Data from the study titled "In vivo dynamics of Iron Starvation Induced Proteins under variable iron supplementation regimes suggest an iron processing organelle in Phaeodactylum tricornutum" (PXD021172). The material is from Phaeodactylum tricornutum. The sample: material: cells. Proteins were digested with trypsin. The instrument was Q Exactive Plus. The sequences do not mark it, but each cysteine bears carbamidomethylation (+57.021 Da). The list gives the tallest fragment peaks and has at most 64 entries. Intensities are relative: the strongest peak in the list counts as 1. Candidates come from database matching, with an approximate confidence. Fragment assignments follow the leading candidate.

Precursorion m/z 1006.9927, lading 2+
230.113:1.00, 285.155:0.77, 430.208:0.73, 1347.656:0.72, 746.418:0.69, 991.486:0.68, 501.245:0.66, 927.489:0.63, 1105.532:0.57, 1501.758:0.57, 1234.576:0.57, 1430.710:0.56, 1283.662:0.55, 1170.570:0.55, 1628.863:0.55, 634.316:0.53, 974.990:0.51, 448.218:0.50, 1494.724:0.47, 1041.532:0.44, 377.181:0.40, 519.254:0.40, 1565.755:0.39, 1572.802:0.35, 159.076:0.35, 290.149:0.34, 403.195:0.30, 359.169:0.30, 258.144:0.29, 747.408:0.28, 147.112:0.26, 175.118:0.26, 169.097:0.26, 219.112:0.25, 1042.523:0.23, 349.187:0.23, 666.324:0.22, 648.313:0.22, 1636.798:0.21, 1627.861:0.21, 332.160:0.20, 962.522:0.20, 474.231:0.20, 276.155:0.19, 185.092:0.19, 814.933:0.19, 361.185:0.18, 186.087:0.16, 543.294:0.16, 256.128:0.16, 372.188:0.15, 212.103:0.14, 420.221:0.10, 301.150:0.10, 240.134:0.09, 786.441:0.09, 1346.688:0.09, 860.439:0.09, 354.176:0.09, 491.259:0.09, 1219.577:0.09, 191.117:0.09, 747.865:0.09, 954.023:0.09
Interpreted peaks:
- y1 +K, 147.112
- y2 +E, 276.155
- y5 +SRD, 634.316
- y8 +PM(+15.99)I, 991.486
- y9 +N, 1105.532
- y10 +E, 1234.576
- y11 +L, 1347.656
- y12 +F, 1494.724
- y12++, 747.865
- y13 +A, 1565.755
- y14 +A, 1636.798
- b2 +SA, 159.076
- b3 +A, 230.113
- b4 +F, 377.181
- b5 +A, 448.218
- b6 +A, 519.254
- b7 +F, 666.324
- y2-H2O, 258.144
- y8-CH4SO, 927.489
- y9-CH4SO, 1041.532
- y10-CH4SO, 1170.570
- y11-CH4SO, 1283.662
- y13-CH4SO, 1501.758
- y14-CH4SO, 1572.802
- b3-H2O, 212.103
- b4-H2O, 359.169
- b5-H2O, 430.208
- b6-H2O, 501.245
- b7-H2O, 648.313
- a4, 349.187
- a5, 420.221
- a6, 491.259
- parent-CH4SO++, 974.990
- int(AF-CO), 191.117
- int(AF), 219.112
- int(AAF), 290.149
- int(AAFA), 361.185
Sequence: SAAFAAFLENPM(+15.99)ISRDEK, 99%
Mods: oxidation on M12; Chemical formula: C88H137N23O29S; Calculated mass: 2011.9673 Da; Explained intensity: 70%; Backbone bonds with an ion: 12 of 17; Species: Phaeodactylum tricornutum; Measured neutral mass: 2011.971 Da